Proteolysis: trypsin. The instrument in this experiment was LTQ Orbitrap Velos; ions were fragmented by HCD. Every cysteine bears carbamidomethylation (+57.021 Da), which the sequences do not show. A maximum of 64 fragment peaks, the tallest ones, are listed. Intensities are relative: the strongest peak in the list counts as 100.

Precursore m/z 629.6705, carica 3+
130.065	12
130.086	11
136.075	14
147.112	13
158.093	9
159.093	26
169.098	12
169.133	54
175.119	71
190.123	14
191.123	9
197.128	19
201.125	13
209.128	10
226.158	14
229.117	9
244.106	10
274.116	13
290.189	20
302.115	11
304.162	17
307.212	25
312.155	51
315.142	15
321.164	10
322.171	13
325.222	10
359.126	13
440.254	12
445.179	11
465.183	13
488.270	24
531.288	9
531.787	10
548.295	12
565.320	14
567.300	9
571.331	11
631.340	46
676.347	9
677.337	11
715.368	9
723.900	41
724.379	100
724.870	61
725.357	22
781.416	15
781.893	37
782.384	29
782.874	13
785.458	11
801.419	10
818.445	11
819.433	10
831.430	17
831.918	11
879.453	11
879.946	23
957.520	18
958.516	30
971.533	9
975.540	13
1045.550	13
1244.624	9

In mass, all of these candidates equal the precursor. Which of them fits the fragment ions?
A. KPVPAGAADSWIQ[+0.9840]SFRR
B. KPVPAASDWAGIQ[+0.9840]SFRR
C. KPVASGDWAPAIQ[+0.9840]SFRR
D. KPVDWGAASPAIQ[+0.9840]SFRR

D, namely KPVDWGAASPAIQ[+0.9840]SFRR.

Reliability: 98%
Fragment ions: {"158.093": "y1-17", "159.093": "immonium W", "169.098": "internal-PA", "169.133": "internal-PV-28", "175.119": "y1", "197.128": "internal-PV", "209.128": "b2-17", "226.158": "b2", "244.106": "internal-WG", "302.115": "internal-DW", "307.212": "b3-18", "312.155": "internal-PVD", "325.222": "b3", "440.254": "b4", "488.270": "y8^2+", "531.787": "y9^2+", "548.295": "y4-17", "565.320": "y4", "567.300": "y10^2+", "631.340": "y12^2+", "676.347": "y5-18", "677.337": "y5-17", "715.368": "y13-18^2+", "724.379": "y13^2+", "781.893": "y14^2+", "831.430": "y15^2+", "879.946": "y16^2+", "957.520": "y8-18", "958.516": "y8-17", "975.540": "y8", "1045.550": "y9-17", "1244.624": "y12-17"}